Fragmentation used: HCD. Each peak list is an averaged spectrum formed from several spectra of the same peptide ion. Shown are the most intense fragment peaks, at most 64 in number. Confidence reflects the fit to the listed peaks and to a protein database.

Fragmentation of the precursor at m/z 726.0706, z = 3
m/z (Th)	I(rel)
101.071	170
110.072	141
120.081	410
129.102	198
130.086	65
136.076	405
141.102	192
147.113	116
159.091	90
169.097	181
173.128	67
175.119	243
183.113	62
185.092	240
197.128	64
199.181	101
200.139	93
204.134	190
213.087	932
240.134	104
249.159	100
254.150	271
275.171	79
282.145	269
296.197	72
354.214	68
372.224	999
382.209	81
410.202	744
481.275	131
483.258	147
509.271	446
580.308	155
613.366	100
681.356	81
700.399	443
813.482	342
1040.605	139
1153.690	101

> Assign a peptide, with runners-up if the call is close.
- Q[Gln->pyro-Glu]GIQVATGDGILNLLSLQPAGK (99%)

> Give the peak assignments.
imm Q = 101.071, y1-H2O = 129.102, y1-NH3 = 130.086, internal PA-CO = 141.102, y1 = 147.113, internal PA = 169.097, y2 = 204.134, a3 = 254.150, y3 = 275.171, b3 = 282.145, y4-H2O = 354.214, y4 = 372.224, a4 = 382.209, b4 = 410.202, a5 = 481.275, y5-NH3 = 483.258, b5 = 509.271, b6 = 580.308, y6 = 613.366, b7 = 681.356, y7 = 700.399, y8 = 813.482, y10 = 1040.605, y11 = 1153.690

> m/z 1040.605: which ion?
m/z 1040.605: y10, the last 10 residues (NLLSLQPAGK), charge 1+.

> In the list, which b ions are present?
b3, b4, b5, b6 and b7.

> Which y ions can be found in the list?
y1, y2, y3, y4, y6, y7, y8, y10 and y11.

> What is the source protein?
Methionyl-tRNA formyltransferase (fmt, P23882), residues 271 to 292.